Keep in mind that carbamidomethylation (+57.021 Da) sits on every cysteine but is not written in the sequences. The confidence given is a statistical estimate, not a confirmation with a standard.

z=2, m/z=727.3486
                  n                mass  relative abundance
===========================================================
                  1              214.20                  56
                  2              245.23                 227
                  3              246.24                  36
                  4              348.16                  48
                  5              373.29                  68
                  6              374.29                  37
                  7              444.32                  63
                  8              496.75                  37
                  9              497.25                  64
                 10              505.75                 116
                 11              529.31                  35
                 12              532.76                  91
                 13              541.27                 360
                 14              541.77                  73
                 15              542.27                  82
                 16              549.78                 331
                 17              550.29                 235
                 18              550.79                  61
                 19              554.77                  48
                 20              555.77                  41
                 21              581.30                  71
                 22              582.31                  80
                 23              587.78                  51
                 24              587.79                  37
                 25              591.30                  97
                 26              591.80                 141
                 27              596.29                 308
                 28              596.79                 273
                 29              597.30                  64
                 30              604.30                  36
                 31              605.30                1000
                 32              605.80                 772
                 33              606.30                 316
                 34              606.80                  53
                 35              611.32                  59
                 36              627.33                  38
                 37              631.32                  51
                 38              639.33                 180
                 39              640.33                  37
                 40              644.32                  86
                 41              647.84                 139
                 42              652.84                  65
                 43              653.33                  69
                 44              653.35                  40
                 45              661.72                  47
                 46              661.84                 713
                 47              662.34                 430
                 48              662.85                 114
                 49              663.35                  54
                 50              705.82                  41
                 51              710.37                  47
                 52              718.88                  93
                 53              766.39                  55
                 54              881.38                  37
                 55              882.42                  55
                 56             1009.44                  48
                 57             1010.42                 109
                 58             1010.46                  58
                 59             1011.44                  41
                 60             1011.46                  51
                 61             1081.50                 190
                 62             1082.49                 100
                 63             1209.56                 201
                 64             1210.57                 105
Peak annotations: 245.23 y2+, 373.29 y3+, 505.75 y9++ or b9++, 541.27 b10++, 581.30 b5+, 605.30 b11++, 627.33 y11++, 661.84 b12++, 766.39 b7+, 881.38 b8+, 1010.42 b9+ or y9+, 1081.50 b10+, 1082.49 b10+ iso1, 1209.56 b11+, 1210.57 b11+ iso1
Matches:
1. TVNEHANDEAQLL - 0.99
Modified residues: none
Theoretical neutral mass: 1452.6845 Da
Share of listed intensity explained: 39%
Cleavages seen: 7 of 12
Neutral mass: 1452.683 Da
Stretches of unproven order: T1-V2, N3-H5, A6-N7, E9-A10

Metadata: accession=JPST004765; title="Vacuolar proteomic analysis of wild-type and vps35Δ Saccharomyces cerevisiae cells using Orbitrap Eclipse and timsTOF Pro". The sample derives from Saccharomyces cerevisiae. The sample: strain: BY4741; material: isolated vacuoles; genotype: wild type; time: stationary phase. Digestion enzyme: trypsin. Fragment tolerance: 0.5 m/z.